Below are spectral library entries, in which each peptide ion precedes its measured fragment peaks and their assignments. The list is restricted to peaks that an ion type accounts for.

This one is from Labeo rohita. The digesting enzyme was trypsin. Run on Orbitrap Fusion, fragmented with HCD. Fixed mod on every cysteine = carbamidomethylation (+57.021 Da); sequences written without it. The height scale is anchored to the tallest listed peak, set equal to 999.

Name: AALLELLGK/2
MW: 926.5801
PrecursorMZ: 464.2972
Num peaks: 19
115.085 560 a2
129.101 212 y1-H2O
130.085 120 y1-NH3
143.080 410 b2
147.111 261 y1
186.122 71 y2-H2O
204.132 457 y2
256.163 282 b3
317.216 378 y3
356.215 477 int(LLE)
393.257 55 y7++
427.251 59 int(ALLE)
430.298 336 y4
469.299 199 int(LLEL)
541.331 144 y5-H2O
559.340 754 y5
672.422 999 y6
785.504 502 y7
856.541 110 y8
Confidence: confident

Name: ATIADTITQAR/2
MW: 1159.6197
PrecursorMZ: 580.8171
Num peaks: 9
145.096 153 a2
173.090 275 b2
175.117 423 y1
268.163 402 b3-H2O
588.341 146 y5
689.388 344 y6
804.416 716 y7
875.451 999 y8
988.531 229 y9
Confidence: confident

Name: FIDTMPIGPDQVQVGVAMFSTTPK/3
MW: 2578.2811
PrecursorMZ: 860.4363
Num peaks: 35
101.070 73 Q immonium
120.079 219 F immonium
129.101 80 y1-H2O
200.138 75 int(QV-CO)
217.080 112 int(DT)
228.132 130 int(QV)
233.163 345 a2
244.163 376 y2
261.157 170 b2
270.107 97 int(GPD)
330.108 75 int(DTM-H2O)
341.144 109 int(PDQ)
345.211 165 y3
348.121 85 int(DTM)
376.184 175 b3
398.164 141 int(GPDQ)
459.221 242 b4-H2O
477.231 289 b4
533.288 234 y5
590.262 222 b5-H2O
624.321 102 y12-H2O++
680.358 217 y6
811.396 288 y7
818.406 144 b7
881.439 105 y17++
882.432 521 y8
981.496 161 y9
986.507 259 y19++
987.006 372 y19++ isotope
1038.519 999 y10
1137.587 436 y11
1215.561 98 b11
1248.625 120 y12-NH3
1265.642 316 y12
1314.626 65 b12
Confidence: confident